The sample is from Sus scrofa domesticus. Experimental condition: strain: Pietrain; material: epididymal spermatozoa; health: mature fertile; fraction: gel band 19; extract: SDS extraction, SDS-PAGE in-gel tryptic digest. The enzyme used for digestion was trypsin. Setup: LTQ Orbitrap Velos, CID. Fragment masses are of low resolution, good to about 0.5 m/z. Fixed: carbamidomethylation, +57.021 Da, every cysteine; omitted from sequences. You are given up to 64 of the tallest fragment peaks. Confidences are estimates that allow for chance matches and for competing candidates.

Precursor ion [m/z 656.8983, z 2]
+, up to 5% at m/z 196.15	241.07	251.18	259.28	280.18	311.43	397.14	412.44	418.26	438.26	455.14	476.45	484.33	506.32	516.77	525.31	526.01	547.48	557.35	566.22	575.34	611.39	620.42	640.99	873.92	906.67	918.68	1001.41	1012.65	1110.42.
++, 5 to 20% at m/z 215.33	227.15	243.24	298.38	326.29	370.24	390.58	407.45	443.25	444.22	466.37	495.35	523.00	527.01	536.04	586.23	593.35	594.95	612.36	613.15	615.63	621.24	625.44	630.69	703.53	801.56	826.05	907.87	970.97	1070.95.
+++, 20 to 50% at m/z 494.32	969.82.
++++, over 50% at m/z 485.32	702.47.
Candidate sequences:
1. ELTPAVPVVFIK, secure, 99%
Chemical formula: C64H105N13O16
Monoisotopic mass: 1311.7802 Da
Error: +1.4 ppm
Bond coverage: 5 of 11
Peak identities: y3 407.45, y6 702.47, y7 801.56, y9 969.82, y9²⁺ 485.32, y10 1070.95, y10²⁺ 536.04, b6 611.39, b9 906.67, y10-H2O²⁺ 527.01, b3-H2O 326.29, b5-H2O 494.32, b6-H2O 593.35, a2 215.33, b5-H2O+i 495.35, y6+i 703.53, y9+i 970.97